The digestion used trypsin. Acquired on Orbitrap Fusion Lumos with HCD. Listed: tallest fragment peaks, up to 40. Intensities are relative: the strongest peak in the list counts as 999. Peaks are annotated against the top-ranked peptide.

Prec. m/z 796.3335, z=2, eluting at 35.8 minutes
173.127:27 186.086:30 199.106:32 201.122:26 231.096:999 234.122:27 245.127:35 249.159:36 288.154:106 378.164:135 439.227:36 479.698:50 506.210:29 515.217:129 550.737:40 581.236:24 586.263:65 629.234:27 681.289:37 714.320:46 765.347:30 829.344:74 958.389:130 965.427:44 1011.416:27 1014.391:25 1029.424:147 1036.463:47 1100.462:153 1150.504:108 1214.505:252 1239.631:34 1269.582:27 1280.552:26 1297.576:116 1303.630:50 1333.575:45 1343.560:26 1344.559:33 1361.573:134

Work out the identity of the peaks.
y2 at 231.096, y3 at 378.164, b2 at 201.122, b4 at 439.227, b5 at 586.263, b6 at 714.320, b7 at 829.344, b8 at 958.389, b8^2 at 479.698, b9 at 1029.424, b9^2 at 515.217, b10 at 1100.462, b10^2 at 550.737, b11 at 1214.505, b12 at 1361.573, b12^2 at 681.289, b7-CH4SO at 765.347, b9-CH4SO at 965.427, b9-H2O at 1011.416, b9-H2O^2 at 506.210, b10-CH4SO at 1036.463, b11-CH4SO at 1150.504, b12-CH4SO at 1297.576, b12-H2O at 1343.560, a2 at 173.127, a12 at 1333.575, internal AN at 186.086, internal FP at 245.127, b12-H2O M+1 at 1344.559

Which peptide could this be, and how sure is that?
TVTHM[+15.9949]QDEAANFPD (0.99)

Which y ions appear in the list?
y2 and y3.